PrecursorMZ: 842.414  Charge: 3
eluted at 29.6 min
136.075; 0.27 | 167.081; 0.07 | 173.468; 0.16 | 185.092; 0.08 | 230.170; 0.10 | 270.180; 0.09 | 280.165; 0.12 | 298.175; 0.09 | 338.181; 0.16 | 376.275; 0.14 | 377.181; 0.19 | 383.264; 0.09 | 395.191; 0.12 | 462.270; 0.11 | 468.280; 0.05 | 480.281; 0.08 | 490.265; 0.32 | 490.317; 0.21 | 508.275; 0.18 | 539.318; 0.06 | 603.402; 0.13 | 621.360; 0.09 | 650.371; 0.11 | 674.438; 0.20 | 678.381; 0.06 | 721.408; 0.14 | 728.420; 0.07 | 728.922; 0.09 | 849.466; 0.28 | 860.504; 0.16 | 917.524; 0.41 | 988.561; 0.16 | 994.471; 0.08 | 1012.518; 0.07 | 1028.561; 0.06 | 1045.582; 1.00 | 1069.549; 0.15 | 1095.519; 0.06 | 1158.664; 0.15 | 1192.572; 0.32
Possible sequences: {"[TMT6plex]-FATTAQYGYTPTGALNWDYR": "high, 90%"}
Molecular formula: C114[13C]4H166N27[15N]O34
Theoretical neutral mass: 2524.2226 Da
Share of listed intensity explained: 26%
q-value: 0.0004
Source protein: CCR4-Not complex 3'-5'-exoribonuclease subunit Ccr4 (CTHT_0068500, G0SH31)
Stretches of unproven order: F1-T4, Y7-G8, Y9-T10, G13-D18, Y19-R20
Fragment assignments:
y2 338.18
y8 994.47
y9 1095.52
y10 1192.57
b4 650.37
b5 721.41
b6 849.47
b8 1069.55
immonium Y 136.08
cleaved tag 230.17

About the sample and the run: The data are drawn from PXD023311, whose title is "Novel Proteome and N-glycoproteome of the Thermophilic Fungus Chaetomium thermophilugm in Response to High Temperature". Biological source: Thermochaetoides thermophila. Sample details: strain: CGMCC 3.17990; material: mycelium; medium: CCM medium; time: 3 days growth; temperature: 30, 50 and 55 °C mixed in one TMT set; fraction: 2. Proteolytic enzyme: trypsin. Instrument and fragmentation method: Q Exactive Plus, HCD.